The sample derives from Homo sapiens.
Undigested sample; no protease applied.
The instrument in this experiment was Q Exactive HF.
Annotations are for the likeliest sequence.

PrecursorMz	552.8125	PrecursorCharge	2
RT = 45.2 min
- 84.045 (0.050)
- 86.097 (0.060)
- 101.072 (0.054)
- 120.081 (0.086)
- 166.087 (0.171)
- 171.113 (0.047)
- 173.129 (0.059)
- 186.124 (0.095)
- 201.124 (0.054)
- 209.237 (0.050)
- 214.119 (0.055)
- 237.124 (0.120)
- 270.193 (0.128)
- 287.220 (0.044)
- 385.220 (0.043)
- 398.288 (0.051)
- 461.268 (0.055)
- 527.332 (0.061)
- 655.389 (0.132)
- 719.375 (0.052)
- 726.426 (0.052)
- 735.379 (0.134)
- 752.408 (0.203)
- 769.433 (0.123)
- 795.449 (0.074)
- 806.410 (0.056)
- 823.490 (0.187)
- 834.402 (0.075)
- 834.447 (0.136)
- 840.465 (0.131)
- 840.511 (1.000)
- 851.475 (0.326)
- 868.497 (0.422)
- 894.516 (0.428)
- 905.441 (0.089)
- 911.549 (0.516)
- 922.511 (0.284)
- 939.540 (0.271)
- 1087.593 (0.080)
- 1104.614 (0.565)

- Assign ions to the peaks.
  166.087 y1+; 237.124 y2+; 270.193 b2+; 398.288 b3+; 527.332 b4+; 655.389 b5+; 769.433 b6+; 385.220 b6++; 868.497 b7+; 939.540 b8+; 752.408 b6-NH3+; 851.475 b7-NH3+; 922.511 b8-NH3+; 461.268 b8-H2O++; 840.511 a7+; 911.549 a8+; 1104.614 precursor+; 84.045 immonium E-H2O; 86.097 immonium L/I; 101.072 immonium Q; 120.081 immonium F

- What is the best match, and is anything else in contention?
  RLKEQNVAF, probability 99%

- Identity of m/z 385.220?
  The peak at m/z 385.220 is the ion b6++, which here means the first 6 residues (RLKEQN), charge 2+.

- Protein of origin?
  Dihydropyrimidine dehydrogenase [NADP(+)] (DPYD, Q12882), residues 896 to 904.

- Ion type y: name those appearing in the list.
  y1 and y2.

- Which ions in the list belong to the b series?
  b2, b3, b4, b5, b6, b7 and b8.